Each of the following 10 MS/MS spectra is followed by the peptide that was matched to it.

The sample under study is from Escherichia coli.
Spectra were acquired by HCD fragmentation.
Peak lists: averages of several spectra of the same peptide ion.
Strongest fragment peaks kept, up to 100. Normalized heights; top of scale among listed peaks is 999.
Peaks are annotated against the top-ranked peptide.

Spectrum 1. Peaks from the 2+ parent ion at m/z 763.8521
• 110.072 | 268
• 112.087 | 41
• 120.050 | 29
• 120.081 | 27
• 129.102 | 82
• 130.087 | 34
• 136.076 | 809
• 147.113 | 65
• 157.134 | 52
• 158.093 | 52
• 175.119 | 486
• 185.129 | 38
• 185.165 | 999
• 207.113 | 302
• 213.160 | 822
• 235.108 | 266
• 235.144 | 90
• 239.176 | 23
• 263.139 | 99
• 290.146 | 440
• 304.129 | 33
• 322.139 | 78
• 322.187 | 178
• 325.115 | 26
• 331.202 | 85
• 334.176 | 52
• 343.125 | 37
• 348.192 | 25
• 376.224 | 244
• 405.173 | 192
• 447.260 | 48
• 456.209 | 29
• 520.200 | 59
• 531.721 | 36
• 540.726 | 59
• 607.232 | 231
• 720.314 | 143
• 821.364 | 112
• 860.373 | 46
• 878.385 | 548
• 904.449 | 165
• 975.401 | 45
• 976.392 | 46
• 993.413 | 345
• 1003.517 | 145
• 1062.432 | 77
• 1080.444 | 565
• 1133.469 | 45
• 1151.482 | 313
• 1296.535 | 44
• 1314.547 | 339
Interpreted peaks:
- imm(R-17), 112.09
- imm(Y), 136.08
- y1-17, 158.09
- y1, 175.12
- a2, 185.17
- internal YA-28, 207.11
- b2, 213.16
- internal YA, 235.11
- internal VY-28, 235.14
- internal VY, 263.14
- y2, 290.15
- internal YAS-18, 304.13
- internal YAS, 322.14
- internal VYA, 334.18
- b3, 376.22
- y3, 405.17
- b4, 447.26
- y4, 520.20
- y10-18^2, 531.72
- y10^2, 540.73
- y5, 607.23
- y6, 720.31
- y7, 821.36
- y8-18, 860.37
- y8, 878.39
- y9-18, 975.40
- y9-17, 976.39
- y9, 993.41
- y10-18, 1062.43
- y10, 1080.44
- y11-18, 1133.47
- y11, 1151.48
- y12-18, 1296.54
- y12, 1314.55
Best hit: IVYASN[Deamidated]GTLSDDDR (prob. 99%)
Theoretical neutral mass: 1525.6896 Da
Share of listed intensity explained: 86%
Bond coverage: 12 of 13
Species: Escherichia coli
Residues whose order the peaks leave open: I1-V2

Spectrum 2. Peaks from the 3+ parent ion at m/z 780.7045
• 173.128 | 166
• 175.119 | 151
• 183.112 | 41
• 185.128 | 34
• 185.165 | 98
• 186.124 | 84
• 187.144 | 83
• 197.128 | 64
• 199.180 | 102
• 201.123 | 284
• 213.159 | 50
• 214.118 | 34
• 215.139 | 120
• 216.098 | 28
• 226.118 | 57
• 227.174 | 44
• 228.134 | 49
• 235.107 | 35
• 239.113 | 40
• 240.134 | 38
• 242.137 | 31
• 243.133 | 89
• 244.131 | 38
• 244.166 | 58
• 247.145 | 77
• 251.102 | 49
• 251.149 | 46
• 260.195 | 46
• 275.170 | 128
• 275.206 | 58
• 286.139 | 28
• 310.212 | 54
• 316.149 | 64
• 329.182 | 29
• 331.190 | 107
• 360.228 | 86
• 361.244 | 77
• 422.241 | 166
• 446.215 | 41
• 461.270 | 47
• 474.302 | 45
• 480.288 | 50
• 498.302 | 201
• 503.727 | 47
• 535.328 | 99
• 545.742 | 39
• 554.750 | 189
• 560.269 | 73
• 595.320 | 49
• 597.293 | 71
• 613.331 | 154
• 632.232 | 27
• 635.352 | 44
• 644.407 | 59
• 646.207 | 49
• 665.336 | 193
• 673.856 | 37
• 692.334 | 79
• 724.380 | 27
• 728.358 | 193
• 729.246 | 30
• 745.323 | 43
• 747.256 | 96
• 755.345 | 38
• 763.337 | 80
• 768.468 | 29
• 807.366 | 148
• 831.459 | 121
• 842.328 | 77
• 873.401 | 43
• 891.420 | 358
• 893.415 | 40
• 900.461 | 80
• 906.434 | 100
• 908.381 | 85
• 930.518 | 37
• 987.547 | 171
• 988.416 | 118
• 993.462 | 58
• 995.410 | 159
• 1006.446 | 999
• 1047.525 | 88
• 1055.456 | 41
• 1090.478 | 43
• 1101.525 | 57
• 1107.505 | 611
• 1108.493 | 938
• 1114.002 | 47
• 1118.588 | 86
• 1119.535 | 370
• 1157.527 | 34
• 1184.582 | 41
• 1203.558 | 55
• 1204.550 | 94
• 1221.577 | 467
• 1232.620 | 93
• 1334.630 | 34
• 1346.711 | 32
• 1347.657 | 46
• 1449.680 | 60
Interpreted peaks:
- a2, 173.13
- b2-18, 183.11
- internal TL-28, 187.14
- internal TL-18, 197.13
- internal LI-28, 199.18
- b2, 201.12
- internal TL, 215.14
- internal LI, 227.17
- internal HT, 239.11
- b3-18, 240.13
- y2, 260.20
- internal SDL, 316.15
- y3, 361.24
- y7^2, 446.22
- y4-18, 480.29
- y4, 498.30
- y8^2, 503.73
- b10-18^2, 545.74
- b10^2, 554.75
- y9^2, 560.27
- y5-18, 595.32
- y5, 613.33
- b6, 692.33
- y6, 728.36
- b7, 807.37
- y7-18, 873.40
- y7, 891.42
- b8, 906.43
- b9, 993.46
- y8, 1006.45
- b10-18, 1090.48
- y9-18, 1101.53
- b10, 1108.49
- y19^2, 1114.00
- y9, 1119.54
- b11-18, 1203.56
- b11-17, 1204.55
- b11, 1221.58
- y10, 1232.62
- y11, 1347.66
- b13, 1449.68
Best hit: ISGYRN[Deamidated]DVSDLIDYDDHTLK (prob. 99%)
Theoretical neutral mass: 2339.0917 Da
Share of listed intensity explained: 58%
Bond coverage: 15 of 19
Species: Escherichia coli
Residues whose order the peaks leave open: G3-N6, L19-K20

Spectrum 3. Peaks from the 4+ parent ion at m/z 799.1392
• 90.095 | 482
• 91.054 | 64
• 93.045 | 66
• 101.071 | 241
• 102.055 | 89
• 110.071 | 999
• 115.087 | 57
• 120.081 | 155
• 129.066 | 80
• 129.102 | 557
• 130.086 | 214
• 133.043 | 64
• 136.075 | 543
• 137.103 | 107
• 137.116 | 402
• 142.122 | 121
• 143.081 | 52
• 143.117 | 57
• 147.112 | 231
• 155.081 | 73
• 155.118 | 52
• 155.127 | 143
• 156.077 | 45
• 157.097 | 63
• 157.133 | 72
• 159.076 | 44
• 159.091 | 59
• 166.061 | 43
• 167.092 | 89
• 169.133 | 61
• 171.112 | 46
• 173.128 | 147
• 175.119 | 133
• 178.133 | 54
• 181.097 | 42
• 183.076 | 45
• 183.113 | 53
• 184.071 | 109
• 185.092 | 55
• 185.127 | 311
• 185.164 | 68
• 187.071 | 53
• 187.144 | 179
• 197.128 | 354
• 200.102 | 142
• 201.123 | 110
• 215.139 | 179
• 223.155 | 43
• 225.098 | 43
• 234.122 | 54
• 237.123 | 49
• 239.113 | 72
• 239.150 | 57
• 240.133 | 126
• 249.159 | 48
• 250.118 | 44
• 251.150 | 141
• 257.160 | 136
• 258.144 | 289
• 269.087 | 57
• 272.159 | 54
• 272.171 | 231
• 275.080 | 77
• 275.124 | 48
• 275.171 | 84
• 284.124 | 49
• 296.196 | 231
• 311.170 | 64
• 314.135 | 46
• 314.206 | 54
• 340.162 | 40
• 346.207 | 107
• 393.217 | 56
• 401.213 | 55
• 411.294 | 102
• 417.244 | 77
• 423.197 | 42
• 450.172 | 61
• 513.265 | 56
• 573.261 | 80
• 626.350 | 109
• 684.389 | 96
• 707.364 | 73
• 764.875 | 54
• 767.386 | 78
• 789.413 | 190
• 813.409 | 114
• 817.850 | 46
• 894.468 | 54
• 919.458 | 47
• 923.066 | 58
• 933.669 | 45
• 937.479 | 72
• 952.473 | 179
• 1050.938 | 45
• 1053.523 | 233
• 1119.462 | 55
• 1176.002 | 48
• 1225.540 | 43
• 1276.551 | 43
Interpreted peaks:
- imm(Q), 101.07
- imm(E), 102.06
- imm(H), 110.07
- imm(F), 120.08
- y1-18, 129.10
- y1-17, 130.09
- imm(Y), 136.08
- y1, 147.11
- imm(W), 159.09
- a2, 187.14
- b2-18, 197.13
- b2, 215.14
- y2-18, 257.16
- y2-17, 258.14
- y2, 275.17
- b3-18, 296.20
- b3, 314.21
- y3, 346.21
- y4, 417.24
- b8, 894.47
- y9-17, 919.46
Best hit: ITVLHTNDHHGHFWRNEYGEYGLAAQK (prob. 90%)
Theoretical neutral mass: 3192.5278 Da
Share of listed intensity explained: 41%
Bond coverage: 7 of 26
Species: Escherichia coli
Residues whose order the peaks leave open: I1-T2, L4-D8, H9-L23

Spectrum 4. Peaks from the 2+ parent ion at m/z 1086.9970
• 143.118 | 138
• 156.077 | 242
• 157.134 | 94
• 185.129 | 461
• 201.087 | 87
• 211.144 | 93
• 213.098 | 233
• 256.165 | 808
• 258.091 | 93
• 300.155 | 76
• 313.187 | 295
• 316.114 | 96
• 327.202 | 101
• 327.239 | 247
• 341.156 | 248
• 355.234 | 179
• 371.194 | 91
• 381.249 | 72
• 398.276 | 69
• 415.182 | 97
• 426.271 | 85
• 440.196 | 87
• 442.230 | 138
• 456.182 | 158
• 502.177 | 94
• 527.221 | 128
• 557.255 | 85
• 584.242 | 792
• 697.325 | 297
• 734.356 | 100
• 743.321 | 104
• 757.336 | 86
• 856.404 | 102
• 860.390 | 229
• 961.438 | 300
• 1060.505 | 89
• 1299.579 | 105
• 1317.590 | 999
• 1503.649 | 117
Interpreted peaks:
- y1, 156.08
- a2, 157.13
- b2, 185.13
- internal AE, 201.09
- y2, 213.10
- b3, 256.17
- internal PC[Carbamidomethyl], 258.09
- internal VAE, 300.16
- internal AAVA, 313.19
- internal AED, 316.11
- a4, 327.24
- y4, 341.16
- b4, 355.23
- internal AVAE, 371.19
- a5, 398.28
- internal VAED, 415.18
- b5, 426.27
- y5, 456.18
- y6, 527.22
- y7, 584.24
- y8, 697.33
- internal PC[Carbamidomethyl]VTYI, 734.36
- y15-18^2, 743.32
- b9, 856.40
- y9, 860.39
- y10, 961.44
- y11, 1060.51
- y13-18, 1299.58
- y13, 1317.59
- y15, 1503.65
Best hit: IAAVAEDGEPC[Carbamidomethyl]VTYIGADGAGH (prob. 99%)
Theoretical neutral mass: 2171.9793 Da
Share of listed intensity explained: 89%
Bond coverage: 16 of 21
Species: Escherichia coli
Residues whose order the peaks leave open: I1-A2, E6-D7, G8-E9, P10-C11, G19-A20

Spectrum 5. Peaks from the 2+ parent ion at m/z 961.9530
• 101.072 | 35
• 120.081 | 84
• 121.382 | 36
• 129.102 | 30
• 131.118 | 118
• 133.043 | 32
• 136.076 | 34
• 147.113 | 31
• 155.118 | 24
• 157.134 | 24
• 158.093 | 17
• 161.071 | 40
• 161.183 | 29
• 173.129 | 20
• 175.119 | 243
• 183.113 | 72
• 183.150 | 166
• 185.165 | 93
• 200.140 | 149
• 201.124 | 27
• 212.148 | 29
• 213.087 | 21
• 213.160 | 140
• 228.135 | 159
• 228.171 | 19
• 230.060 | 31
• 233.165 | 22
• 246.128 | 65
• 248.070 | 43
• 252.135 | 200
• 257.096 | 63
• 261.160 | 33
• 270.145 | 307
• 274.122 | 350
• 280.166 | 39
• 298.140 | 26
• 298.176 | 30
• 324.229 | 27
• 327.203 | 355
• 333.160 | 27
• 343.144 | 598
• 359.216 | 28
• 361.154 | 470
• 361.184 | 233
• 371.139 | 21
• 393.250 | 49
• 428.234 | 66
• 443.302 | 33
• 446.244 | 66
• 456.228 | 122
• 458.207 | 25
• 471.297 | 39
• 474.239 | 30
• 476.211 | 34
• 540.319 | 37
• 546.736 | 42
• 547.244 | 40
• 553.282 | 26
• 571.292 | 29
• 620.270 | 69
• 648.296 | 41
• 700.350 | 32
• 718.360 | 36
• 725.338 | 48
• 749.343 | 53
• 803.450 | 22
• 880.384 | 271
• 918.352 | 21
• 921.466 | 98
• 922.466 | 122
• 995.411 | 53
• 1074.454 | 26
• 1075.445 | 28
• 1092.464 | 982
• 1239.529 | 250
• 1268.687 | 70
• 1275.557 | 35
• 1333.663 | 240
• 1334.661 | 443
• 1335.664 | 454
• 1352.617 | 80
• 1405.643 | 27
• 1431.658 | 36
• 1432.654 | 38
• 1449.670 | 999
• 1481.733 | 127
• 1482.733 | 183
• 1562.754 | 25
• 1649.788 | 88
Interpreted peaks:
- imm(F), 120.08
- imm(C(cam)), 133.04
- y1-17, 158.09
- internal SL-28, 173.13
- y1, 175.12
- internal SL-18, 183.11
- internal SL, 201.12
- internal PD, 213.09
- internal C[Carbamidomethyl]S-18, 230.06
- internal LF-28, 233.17
- a2, 246.13
- internal C[Carbamidomethyl]S, 248.07
- internal LF, 261.16
- b2, 274.12
- internal SLP-18, 280.17
- internal SLP, 298.18
- internal LPL, 324.23
- a3, 333.16
- b3-18, 343.14
- b3, 361.15
- y3, 361.18
- a4, 446.24
- b4-18, 456.23
- y4-18, 458.21
- internal LPLF, 471.30
- b4, 474.24
- y4, 476.21
- y10^2, 546.74
- y5, 547.24
- b5-18, 553.28
- b5, 571.29
- y11^2, 620.27
- y6, 648.30
- y13^2, 725.34
- y7, 749.34
- y8, 880.38
- y9, 995.41
- y10-18, 1074.45
- y10-17, 1075.45
- y10, 1092.46
- y11, 1239.53
- y12, 1352.62
- y13-18, 1431.66
- y13-17, 1432.65
- y13, 1449.67
- y15, 1649.79
Best hit: IC[Carbamidomethyl]SLPLFPDMTTADADR (prob. 99%)
Theoretical neutral mass: 1921.8914 Da
Share of listed intensity explained: 58%
Bond coverage: 14 of 16
Residues whose order the peaks leave open: I1-C2, A15-D16

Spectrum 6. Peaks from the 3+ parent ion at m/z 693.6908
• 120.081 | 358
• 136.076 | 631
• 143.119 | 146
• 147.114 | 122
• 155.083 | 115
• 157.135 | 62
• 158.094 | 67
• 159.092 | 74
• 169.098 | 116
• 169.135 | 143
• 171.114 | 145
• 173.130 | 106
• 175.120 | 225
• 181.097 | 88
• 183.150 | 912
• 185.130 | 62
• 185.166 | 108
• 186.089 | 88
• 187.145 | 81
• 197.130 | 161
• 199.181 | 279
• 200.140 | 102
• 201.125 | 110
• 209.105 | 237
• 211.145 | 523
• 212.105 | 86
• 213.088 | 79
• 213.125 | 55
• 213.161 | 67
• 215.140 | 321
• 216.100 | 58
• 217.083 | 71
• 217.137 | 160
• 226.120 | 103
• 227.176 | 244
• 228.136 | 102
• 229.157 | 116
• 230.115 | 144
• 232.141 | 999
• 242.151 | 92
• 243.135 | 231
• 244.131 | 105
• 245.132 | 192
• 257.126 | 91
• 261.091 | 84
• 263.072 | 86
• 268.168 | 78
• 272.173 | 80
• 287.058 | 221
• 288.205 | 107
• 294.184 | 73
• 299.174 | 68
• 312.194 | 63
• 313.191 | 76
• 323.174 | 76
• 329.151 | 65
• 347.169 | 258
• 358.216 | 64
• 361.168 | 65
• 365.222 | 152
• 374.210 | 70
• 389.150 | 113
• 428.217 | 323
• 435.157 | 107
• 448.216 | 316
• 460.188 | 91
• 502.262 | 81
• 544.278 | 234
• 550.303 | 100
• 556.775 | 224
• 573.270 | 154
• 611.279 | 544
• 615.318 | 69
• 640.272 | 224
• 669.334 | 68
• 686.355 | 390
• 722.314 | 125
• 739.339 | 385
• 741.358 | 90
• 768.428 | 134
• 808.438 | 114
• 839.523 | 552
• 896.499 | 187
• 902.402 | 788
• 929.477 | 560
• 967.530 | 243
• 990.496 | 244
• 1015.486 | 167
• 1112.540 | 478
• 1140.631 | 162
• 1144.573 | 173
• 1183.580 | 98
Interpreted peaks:
- imm(Y), 136.08
- y1-17, 158.09
- y1, 175.12
- a2, 199.18
- y4-17^2, 216.10
- b2, 227.18
- y2, 232.14
- internal EQA, 329.15
- y3, 347.17
- b3, 358.22
- y6-18^2, 361.17
- internal PIY, 374.21
- internal MEQ, 389.15
- y4, 448.22
- internal MEQA, 460.19
- internal PIYQ, 502.26
- y9^2, 556.78
- y5, 611.28
- b5, 615.32
- b6-17, 669.33
- b6, 686.36
- y6-17, 722.31
- y6, 739.34
- b8, 896.50
- y7, 902.40
- b9, 967.53
- y8, 1015.49
- y9, 1112.54
- y10, 1183.58
Best hit: ILMEQAPIAPIYQYTN[Deamidated]GR (prob. 99%)
Theoretical neutral mass: 2078.0507 Da
Share of listed intensity explained: 42%
Bond coverage: 14 of 17
Species: Escherichia coli
Residues whose order the peaks leave open: E4-Q5, P7-I8

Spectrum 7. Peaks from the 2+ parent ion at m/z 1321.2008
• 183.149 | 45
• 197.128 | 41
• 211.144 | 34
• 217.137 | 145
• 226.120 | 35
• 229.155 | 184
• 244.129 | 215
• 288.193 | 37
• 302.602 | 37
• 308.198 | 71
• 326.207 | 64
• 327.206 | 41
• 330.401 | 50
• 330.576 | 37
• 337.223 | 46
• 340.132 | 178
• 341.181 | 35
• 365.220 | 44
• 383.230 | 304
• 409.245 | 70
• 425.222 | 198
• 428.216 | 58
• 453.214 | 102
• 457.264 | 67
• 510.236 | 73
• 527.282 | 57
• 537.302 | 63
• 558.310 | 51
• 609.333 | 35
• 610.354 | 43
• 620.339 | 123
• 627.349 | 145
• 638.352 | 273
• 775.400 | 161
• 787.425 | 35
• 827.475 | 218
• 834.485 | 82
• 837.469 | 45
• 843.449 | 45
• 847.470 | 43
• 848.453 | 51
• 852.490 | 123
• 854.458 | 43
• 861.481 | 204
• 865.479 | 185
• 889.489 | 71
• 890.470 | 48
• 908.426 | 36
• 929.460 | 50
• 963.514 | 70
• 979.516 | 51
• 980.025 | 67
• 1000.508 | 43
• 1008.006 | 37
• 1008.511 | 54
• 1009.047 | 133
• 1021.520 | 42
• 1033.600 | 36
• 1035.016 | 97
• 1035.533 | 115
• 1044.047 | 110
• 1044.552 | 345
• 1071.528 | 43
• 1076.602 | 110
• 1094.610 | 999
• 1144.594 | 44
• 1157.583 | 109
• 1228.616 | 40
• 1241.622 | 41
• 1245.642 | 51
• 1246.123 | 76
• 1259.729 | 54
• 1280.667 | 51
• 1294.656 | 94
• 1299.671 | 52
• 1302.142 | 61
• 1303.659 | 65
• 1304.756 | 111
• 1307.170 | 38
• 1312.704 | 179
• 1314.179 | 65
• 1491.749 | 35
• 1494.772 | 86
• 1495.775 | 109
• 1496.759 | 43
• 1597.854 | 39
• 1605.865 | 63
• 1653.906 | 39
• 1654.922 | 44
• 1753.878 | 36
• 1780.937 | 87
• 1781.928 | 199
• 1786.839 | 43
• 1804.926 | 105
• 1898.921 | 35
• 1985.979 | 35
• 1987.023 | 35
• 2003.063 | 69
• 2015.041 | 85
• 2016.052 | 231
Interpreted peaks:
- b4, 327.21
- b6-18, 537.30
- y8-18, 843.45
- b9, 854.46
- y8, 861.48
- y18^2, 979.52
- y18^2 M+1, 980.03
- y19-18^2, 1035.02
- y19-17^2, 1035.53
- y19^2, 1044.05
- y11, 1144.59
- precursor-17^2, 1312.70
- y14-17, 1494.77
- y14-17 M+1, 1495.78
- y14-17 M+2, 1496.76
- b17, 1780.94
Best hit: IAAALDELGYIPNRAPDILSNATSR (prob. 90%)
Theoretical neutral mass: 2640.3871 Da
Share of listed intensity explained: 15%
Bond coverage: 6 of 24
Species: Escherichia coli
Residues whose order the peaks leave open: I1-A4, L5-D6, L8-G9, Y10-R14, A15-D17, I18-R25

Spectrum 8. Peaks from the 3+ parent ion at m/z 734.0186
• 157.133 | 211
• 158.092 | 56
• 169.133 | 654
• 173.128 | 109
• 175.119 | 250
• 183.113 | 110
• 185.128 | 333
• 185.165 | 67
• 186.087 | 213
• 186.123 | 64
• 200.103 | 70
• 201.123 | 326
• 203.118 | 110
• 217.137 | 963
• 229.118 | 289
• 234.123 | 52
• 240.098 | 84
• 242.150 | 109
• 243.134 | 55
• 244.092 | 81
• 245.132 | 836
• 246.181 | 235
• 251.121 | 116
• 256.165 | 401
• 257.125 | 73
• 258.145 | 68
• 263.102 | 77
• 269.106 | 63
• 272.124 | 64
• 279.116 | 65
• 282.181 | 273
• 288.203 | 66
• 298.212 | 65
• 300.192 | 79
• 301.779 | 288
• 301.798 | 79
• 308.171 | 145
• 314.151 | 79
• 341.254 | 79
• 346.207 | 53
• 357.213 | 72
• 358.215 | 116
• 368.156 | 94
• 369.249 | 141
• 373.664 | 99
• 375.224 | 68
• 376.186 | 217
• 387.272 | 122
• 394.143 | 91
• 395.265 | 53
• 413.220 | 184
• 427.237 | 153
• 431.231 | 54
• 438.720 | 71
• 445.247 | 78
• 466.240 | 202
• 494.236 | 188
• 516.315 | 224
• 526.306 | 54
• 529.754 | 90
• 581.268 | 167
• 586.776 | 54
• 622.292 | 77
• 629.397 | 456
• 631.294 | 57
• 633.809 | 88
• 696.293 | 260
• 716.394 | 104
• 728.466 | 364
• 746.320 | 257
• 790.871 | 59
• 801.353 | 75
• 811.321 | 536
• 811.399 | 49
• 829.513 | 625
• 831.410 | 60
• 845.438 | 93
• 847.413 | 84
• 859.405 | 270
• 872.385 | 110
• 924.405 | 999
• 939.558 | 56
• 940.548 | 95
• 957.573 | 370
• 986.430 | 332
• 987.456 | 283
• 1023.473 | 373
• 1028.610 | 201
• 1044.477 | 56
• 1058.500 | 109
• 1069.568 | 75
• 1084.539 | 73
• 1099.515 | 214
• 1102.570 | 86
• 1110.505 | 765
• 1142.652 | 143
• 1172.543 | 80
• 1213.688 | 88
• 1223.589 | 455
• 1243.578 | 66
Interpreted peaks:
- a2, 201.12
- b2, 229.12
- y2, 246.18
- y3-18, 357.21
- y3, 375.22
- b3, 376.19
- y10^2, 633.81
- y13^2, 790.87
- y6, 811.40
- y14^2, 847.41
- y8, 1023.47
Best hit: IDFMLQADSRPDC[Carbamidomethyl]YIEVK (prob. 90%)
Theoretical neutral mass: 2199.0340 Da
Share of listed intensity explained: 10%
Bond coverage: 9 of 17
Species: Escherichia coli
Residues whose order the peaks leave open: I1-D2, Q6-D8, S9-R10, P11-D12, C13-I15, V17-K18

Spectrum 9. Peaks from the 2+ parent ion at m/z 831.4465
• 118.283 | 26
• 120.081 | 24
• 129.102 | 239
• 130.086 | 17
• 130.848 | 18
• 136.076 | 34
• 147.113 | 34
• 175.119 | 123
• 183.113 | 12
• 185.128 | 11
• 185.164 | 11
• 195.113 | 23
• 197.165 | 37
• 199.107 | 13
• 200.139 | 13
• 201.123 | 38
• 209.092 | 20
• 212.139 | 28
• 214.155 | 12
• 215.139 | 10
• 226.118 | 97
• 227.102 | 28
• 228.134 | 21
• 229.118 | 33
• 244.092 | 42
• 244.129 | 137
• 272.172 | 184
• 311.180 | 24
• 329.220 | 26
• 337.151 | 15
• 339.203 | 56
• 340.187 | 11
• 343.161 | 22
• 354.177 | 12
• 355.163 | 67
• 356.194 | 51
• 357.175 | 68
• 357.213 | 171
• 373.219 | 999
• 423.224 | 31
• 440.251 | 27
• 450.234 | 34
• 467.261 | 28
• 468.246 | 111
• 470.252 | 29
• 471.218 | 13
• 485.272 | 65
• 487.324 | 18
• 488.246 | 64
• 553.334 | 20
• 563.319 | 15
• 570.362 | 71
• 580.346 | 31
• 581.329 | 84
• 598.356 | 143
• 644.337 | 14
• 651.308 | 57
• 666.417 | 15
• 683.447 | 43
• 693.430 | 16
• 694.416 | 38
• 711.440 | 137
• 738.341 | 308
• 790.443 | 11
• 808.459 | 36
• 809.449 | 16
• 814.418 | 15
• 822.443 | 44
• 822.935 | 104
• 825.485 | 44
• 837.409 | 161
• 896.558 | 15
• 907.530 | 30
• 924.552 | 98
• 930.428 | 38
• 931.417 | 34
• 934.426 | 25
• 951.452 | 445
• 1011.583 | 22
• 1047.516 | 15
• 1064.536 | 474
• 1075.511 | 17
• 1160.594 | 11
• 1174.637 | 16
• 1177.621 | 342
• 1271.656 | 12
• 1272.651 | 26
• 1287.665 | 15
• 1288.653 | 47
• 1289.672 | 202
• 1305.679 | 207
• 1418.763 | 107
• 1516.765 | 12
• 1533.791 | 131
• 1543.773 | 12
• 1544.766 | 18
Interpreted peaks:
- imm(Y), 136.08
- y1, 175.12
- internal PT, 199.11
- internal LN-28, 200.14
- internal DI-28, 201.12
- b2-18, 226.12
- b2-17, 227.10
- internal LN, 228.13
- internal DI, 229.12
- b2, 244.13
- a3, 329.22
- b3-18, 339.20
- b3-17, 340.19
- y3-17, 356.19
- internal DIQ, 357.18
- b3, 357.21
- y3, 373.22
- b4-18, 467.26
- b4-17, 468.25
- y4-17, 471.22
- b4, 485.27
- y4, 488.25
- a5, 570.36
- b5-18, 580.35
- b5-17, 581.33
- b5, 598.36
- y11-18^2, 644.34
- y5, 651.31
- a6, 683.45
- b6-18, 693.43
- b6-17, 694.42
- b6, 711.44
- y6, 738.34
- b7-17, 808.46
- b7-17 M+1, 809.45
- precursor-18^2, 822.44
- precursor-17^2, 822.94
- b7, 825.49
- y7, 837.41
- a8, 896.56
- b8-17, 907.53
- b8, 924.55
- y8-17, 934.43
- y8, 951.45
- b9, 1011.58
- y9-17, 1047.52
- y9, 1064.54
- y10-17, 1160.59
- b10, 1174.64
- y10, 1177.62
- b11-18, 1271.66
- b11-17, 1272.65
- y11-18, 1287.67
- y11-17, 1288.65
- b11, 1289.67
- y11, 1305.68
- y12, 1418.76
- y13-17, 1516.77
- y13, 1533.79
Best hit: KDIQLLNVSYDPTR (prob. 99%)
Theoretical neutral mass: 1660.8784 Da
Share of listed intensity explained: 83%
Bond coverage: 12 of 13
Species: Escherichia coli
Residues whose order the peaks leave open: P12-T13

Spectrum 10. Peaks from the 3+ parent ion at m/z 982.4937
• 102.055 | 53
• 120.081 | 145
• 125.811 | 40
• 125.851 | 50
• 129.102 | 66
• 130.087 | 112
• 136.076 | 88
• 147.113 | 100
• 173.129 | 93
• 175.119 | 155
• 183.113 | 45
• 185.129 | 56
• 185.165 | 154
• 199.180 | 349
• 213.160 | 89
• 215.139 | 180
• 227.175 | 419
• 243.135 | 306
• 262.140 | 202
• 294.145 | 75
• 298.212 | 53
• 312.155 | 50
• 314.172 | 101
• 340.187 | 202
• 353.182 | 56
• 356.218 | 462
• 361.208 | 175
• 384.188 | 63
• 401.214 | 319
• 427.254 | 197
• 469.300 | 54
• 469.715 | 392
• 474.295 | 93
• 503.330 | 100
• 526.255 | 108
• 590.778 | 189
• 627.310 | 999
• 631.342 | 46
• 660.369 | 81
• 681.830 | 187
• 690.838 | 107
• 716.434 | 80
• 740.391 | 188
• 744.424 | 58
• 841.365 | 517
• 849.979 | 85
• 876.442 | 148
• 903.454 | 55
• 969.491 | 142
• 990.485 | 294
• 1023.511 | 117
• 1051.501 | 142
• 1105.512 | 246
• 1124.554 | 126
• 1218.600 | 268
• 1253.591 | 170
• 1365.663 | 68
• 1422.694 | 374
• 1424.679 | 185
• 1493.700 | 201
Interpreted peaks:
- imm(E), 102.06
- imm(F), 120.08
- y1-18, 129.10
- y1-17, 130.09
- y1, 147.11
- a2, 185.17
- b2, 213.16
- y2, 262.14
- internal PLE, 340.19
- internal PPSA, 353.18
- y3, 361.21
- y4, 474.30
- y10^2, 627.31
- y5, 660.37
- y7, 876.44
- y8, 1023.51
- y9, 1124.55
- y10, 1253.59
Best hit: IVPPSASATN[Deamidated]DPLEVTVETFSEWIVDK (prob. 90%)
Theoretical neutral mass: 2944.4594 Da
Share of listed intensity explained: 30%
Bond coverage: 10 of 26
Species: Escherichia coli
Residues whose order the peaks leave open: I1-V2, P3-V17, S21-E22